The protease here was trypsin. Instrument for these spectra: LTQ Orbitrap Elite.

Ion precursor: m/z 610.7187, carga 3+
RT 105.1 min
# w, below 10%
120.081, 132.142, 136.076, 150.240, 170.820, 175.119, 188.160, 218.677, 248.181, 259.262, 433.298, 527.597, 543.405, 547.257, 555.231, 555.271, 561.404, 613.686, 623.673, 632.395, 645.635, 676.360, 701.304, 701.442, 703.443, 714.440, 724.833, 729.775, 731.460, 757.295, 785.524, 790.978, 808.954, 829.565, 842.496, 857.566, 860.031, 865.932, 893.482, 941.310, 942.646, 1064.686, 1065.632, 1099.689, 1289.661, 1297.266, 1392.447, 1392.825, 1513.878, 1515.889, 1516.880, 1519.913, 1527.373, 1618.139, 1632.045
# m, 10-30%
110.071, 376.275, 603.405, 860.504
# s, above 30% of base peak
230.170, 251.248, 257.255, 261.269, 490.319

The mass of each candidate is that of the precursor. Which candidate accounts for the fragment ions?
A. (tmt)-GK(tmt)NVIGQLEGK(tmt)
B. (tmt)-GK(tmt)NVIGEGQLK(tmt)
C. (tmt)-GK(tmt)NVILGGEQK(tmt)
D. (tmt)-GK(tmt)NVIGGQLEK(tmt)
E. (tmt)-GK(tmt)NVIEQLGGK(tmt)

E.

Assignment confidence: 0.99
Peak labels:
m/z 230.170: cleaved tag
m/z 376.275: y1
m/z 433.298: y2
m/z 490.319: y3
m/z 603.405: y4
m/z 714.440: y5-NH3
m/z 731.460: y5
m/z 829.565: a4
m/z 842.496: y6-H2O
m/z 857.566: b4
m/z 860.504: y6
m/z 1099.689: b6